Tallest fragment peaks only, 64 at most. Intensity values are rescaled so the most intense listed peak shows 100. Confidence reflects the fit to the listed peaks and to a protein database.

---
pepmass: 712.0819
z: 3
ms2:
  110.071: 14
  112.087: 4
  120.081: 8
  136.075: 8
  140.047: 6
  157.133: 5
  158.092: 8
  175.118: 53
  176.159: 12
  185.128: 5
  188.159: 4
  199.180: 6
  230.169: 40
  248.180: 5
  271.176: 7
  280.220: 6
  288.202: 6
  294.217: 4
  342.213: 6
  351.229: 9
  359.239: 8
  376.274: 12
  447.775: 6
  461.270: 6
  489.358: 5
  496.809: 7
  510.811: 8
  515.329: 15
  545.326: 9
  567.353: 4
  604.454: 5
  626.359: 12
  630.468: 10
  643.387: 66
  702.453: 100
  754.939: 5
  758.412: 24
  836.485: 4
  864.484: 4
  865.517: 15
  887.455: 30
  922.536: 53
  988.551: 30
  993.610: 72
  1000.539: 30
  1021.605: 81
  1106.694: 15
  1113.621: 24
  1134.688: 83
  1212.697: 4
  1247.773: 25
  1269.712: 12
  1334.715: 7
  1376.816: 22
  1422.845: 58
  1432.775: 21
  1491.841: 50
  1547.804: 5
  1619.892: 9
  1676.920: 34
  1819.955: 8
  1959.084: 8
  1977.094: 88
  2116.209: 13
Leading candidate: (tmt)-K(tmt)DYGVLLEDQGVALR (very strong)
Intensity explained: 72%
From protein: thioredoxin-dependent peroxiredoxin (NEMVEDRAFT_v1g198315, A7RK73)
Location: 112-126
Organism: Nematostella vectensis
Observed mass: 2133.224 Da
Order not shown by the fragments: none
Assignments:
112.087	Imm-R-NH3
136.075	Imm-Y
157.133	internal AL-CO
158.092	y1-NH3
175.118	y1
185.128	internal AL
230.169	intact tag
271.176	y2-NH3
288.202	y2
294.217	b1++
342.213	y3-NH3
359.239	y3
515.329	y5
626.359	y6-NH3
643.387	y6
702.453	b2
758.412	y7
865.517	b3
887.455	y8
922.536	b4
993.610	a5
1000.539	y9
1021.605	b5
1106.694	a6
1113.621	y10
1134.688	b6
1212.697	y11
1247.773	b7
1269.712	y12
1376.816	b8
1432.775	y13
1491.841	b9
1547.804	y14
1619.892	b10
1676.920	b11

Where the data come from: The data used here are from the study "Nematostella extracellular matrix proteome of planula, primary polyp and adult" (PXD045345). The analysed material came from Nematostella vectensis. Sample conditions: material: decellularized mesoglea (extracellular matrix). Cleaved with trypsin. Measurements were performed with Q Exactive as the instrument.